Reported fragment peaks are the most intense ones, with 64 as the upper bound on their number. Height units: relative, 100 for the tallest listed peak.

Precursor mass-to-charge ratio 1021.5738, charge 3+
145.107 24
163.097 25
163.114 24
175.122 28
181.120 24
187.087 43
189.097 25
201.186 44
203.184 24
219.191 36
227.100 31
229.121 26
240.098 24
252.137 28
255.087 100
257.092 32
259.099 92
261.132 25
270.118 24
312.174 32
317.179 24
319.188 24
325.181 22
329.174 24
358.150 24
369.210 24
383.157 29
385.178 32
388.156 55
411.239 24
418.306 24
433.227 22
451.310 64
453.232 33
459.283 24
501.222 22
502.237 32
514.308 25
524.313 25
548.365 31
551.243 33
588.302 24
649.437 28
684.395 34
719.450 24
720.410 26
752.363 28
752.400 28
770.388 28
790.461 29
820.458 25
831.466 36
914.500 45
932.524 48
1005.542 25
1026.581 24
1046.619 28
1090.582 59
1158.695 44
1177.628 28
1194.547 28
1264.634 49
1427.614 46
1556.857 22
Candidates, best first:
1. [iTRAQ8plex]-IGNIETLLIGSAAGAISSSATFPLEVAR: 0.90
Mods: an iTRAQ 8-plex tag on the N-terminus | Chemical formula: C129[13C]7H228N35[15N]O43 | Monoisotopic mass: 3061.6966 Da | Mass error: +1.0 ppm | Explained intensity: 19% | Bond coverage: 8 of 27 | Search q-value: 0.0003
Fragment matches: y1 (175.12), y6 (684.40), y7 (831.47), y10 (1090.58), y11 (1177.63), y12 (1264.63), b6 (932.52), b8 (1158.70), y4-NH3 2+ (229.12), y8-H2O (914.50)

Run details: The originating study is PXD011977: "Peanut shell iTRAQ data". This sample is of Arachis hypogaea origin. The proteins underwent trypsin digestion. Measured on TripleTOF 5600.